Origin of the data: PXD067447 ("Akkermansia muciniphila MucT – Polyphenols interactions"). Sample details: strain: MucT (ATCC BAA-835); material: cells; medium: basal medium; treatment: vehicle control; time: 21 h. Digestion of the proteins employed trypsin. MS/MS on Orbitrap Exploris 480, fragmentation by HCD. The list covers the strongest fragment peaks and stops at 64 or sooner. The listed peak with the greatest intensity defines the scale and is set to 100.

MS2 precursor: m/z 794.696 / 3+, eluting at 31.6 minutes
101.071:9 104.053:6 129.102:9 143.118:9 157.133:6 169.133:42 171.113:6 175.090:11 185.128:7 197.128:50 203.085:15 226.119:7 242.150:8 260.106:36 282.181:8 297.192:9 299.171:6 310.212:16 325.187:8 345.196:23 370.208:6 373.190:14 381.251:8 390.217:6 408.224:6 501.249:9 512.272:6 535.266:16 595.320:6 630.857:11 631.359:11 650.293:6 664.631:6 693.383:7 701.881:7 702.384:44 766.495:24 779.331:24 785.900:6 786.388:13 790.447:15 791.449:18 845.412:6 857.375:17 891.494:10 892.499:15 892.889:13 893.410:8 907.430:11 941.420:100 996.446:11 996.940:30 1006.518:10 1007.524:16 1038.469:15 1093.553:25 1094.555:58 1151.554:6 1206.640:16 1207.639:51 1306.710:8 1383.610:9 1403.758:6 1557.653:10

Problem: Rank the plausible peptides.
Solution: MAGLQPAGVC[Propionamide]CEIMKEDGTMAR
Estimated confidence: 90%
Other possibilities: nothing close

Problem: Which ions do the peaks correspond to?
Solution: 101.071 [imm. Q] | 104.053 [imm. M] | 175.090 [a2] | 203.085 [b2] | 226.119 [int. PAG] | 242.150 [int. AGL] | 260.106 [b3] | 299.171 [int. GLQ] | 325.187 [int. PAGV] | 345.196 [a4] | 370.208 [int. AGLQ] | 373.190 [b4] | 501.249 [b5] | 535.266 [y5] | 650.293 [y6] | 779.331 [y7] | 857.375 [y15++] | 892.889 [y16++] | 907.430 [y8] | 941.420 [y17++] | 996.446 [y18-H2O++] | 996.940 [y18-NH3++] | 1038.469 [y9] | 1151.554 [y10] | 1383.610 [y12] | 1557.653 [y13]

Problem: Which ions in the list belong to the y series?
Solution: y5, y6, y7, y8, y9, y10, y12, y13, y15, y16 and y17.

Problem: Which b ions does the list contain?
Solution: b2, b3, b4 and b5.

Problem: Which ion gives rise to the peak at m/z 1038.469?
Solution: What appears at m/z 1038.469 is y9, namely the last 9 residues (MKEDGTMAR), charge 1+.